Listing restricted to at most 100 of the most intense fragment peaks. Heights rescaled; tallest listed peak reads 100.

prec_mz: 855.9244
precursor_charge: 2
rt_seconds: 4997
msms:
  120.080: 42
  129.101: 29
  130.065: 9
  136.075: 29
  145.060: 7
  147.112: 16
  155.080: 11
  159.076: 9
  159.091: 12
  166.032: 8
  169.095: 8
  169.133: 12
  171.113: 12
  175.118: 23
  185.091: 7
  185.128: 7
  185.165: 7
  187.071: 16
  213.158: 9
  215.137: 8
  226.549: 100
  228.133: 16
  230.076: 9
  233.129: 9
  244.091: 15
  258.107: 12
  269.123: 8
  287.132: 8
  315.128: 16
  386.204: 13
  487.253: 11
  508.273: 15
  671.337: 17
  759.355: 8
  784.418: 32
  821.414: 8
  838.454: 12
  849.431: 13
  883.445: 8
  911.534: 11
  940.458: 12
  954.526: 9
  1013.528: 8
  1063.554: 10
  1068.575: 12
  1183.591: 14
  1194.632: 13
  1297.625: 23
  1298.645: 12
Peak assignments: 147.112 (y1); 508.273 (y4); 671.337 (y5); 784.418 (y6); 954.526 (y8); 1068.575 (y9); 1183.591 (y10); 1297.625 (y11); 187.071 (b2); 258.107 (b3); 315.128 (b4); 129.101 (y1-H2O); 159.076 (a2); 287.132 (a4); 228.133 (AGV internal); 244.091 (DAG internal); 120.080 (immonium F); 136.075 (immonium Y)
Best hit: ADAGVNDNGLLYDFVK, high
Mods: none
Formula: C76H115N19O26
Calculated mass: 1709.8261 Da
Precursor mass error: +4.8 ppm
Bonds covered: 11 of 15
Measured neutral mass: 1709.834 Da
Order not fixed by the main ion series: A1-D2, G9-L10, D13-V15

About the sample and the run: Conditions of this sample: material: tomb wall material. Protein digestion was performed with trypsin. Acquisition: HCD on Orbitrap Exploris 480.